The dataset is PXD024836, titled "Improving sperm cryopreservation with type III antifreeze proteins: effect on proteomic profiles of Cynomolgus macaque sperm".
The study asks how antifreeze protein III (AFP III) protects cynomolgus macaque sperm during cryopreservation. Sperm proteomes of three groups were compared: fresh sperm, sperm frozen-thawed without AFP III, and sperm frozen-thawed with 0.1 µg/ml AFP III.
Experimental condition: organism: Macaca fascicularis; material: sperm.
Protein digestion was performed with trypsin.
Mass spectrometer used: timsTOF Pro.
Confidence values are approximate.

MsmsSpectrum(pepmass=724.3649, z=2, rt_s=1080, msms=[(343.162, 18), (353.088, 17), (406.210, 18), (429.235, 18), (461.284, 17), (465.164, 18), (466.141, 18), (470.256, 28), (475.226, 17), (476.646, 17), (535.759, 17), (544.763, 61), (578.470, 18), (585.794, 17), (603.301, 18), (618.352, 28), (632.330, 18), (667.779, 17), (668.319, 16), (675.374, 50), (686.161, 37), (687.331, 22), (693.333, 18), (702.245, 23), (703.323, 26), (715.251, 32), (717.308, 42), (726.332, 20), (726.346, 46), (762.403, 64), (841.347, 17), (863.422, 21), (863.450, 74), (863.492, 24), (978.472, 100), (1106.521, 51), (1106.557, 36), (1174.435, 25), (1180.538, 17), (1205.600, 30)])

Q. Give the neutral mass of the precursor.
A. 1446.715 Da, i.e. (m/z − 1.00728) × 2.

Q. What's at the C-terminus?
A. R (arginine).

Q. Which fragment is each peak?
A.
b4: 470.256
y11-H2O^2+: 544.763
y12^2+: 603.301
y6: 618.352
b6-H2O: 668.319
y7: 675.374
y8: 762.403
y9: 863.450
y10: 978.472
y11: 1106.521
y12: 1205.600

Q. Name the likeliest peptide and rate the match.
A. IEVQDTSGGTTALR, 99%

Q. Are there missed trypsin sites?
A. None.